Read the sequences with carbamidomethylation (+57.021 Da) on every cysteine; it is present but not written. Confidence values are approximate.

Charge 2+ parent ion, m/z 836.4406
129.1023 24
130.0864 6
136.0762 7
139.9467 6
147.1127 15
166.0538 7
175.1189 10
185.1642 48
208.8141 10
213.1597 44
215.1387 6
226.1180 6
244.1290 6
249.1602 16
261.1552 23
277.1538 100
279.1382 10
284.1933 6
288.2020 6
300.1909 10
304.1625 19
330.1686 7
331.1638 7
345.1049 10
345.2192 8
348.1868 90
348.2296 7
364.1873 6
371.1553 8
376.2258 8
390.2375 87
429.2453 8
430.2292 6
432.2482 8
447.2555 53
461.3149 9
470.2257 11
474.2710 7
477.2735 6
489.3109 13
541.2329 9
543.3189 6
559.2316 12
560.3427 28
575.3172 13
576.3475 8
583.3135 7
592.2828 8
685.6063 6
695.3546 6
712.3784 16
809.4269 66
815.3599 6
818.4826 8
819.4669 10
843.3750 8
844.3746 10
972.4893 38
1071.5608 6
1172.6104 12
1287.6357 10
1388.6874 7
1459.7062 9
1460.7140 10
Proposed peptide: LVATDTVYPHTGQAAK (almost certain, 99%)
Modifications: none | Elemental formula: C74H118N20O24 | Calculated mass: 1670.8628 Da | Matched intensity: 35% | Cleavages seen: 11 of 15
Assigned peaks:
129.1023 24 y1-H2O
130.0864 6 y1-NH3
136.0762 7 Imm-Y
139.9467 6 unknown
147.1127 15 y1
166.0538 7 unknown
175.1189 10 unknown
185.1642 48 a2
208.8141 10 unknown
213.1597 44 b2
215.1387 6 unknown
226.1180 6 unknown
244.1290 6 unknown
249.1602 16 unknown
261.1552 23 unknown
277.1538 100 unknown
279.1382 10 unknown
284.1933 6 b3
288.2020 6 unknown
300.1909 10 unknown
304.1625 19 unknown
330.1686 7 unknown
331.1638 7 unknown
345.1049 10 unknown
345.2192 8 unknown
348.1868 90 unknown
348.2296 7 unknown
364.1873 6 internal TVY
371.1553 8 unknown
376.2258 8 unknown
390.2375 87 unknown
429.2453 8 unknown
430.2292 6 unknown
432.2482 8 unknown
447.2555 53 unknown
461.3149 9 unknown
470.2257 11 unknown
474.2710 7 y5
477.2735 6 unknown
489.3109 13 unknown
541.2329 9 unknown
543.3189 6 unknown
559.2316 12 unknown
560.3427 28 unknown
575.3172 13 y6
576.3475 8 unknown
583.3135 7 b6-H2O
592.2828 8 internal PHTGQA
685.6063 6 unknown
695.3546 6 y7-NH3
712.3784 16 y7
809.4269 66 y8
815.3599 6 unknown
818.4826 8 unknown
819.4669 10 unknown
843.3750 8 unknown
844.3746 10 unknown
972.4893 38 y9
1071.5608 6 y10
1172.6104 12 y11
1287.6357 10 y12
1388.6874 7 y13
1459.7062 9 y14
1460.7140 10 y14 M+1

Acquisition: Protease for the digest: trypsin. Measured on Q Exactive (HCD).